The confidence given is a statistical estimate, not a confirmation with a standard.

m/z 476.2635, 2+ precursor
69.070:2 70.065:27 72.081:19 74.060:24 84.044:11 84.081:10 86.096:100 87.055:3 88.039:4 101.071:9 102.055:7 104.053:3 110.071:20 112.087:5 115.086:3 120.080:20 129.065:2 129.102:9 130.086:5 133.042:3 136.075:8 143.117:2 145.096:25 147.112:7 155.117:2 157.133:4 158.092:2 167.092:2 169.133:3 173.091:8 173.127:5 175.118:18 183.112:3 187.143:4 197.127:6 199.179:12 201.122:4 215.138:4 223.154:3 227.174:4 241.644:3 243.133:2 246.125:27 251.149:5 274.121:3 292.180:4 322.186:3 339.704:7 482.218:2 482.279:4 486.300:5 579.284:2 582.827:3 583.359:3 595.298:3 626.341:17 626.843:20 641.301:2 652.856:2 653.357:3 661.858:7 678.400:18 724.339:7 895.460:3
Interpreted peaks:
y1 175.118
y4 595.298
b2 201.122
y1-NH3 158.092
b2-H2O 183.112
a2 173.127
L/I immonium 86.096
R-NH3 immonium 112.087
F immonium 120.080
C(cam) immonium 133.042
Likeliest peptide: SLRC[+57.0215]FLR 80%
Neutral mass: 950.512 Da

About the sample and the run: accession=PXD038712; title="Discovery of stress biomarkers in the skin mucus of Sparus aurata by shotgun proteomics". The sample was obtained from Sparus aurata. The digesting enzyme was trypsin. Instrument used: Q Exactive.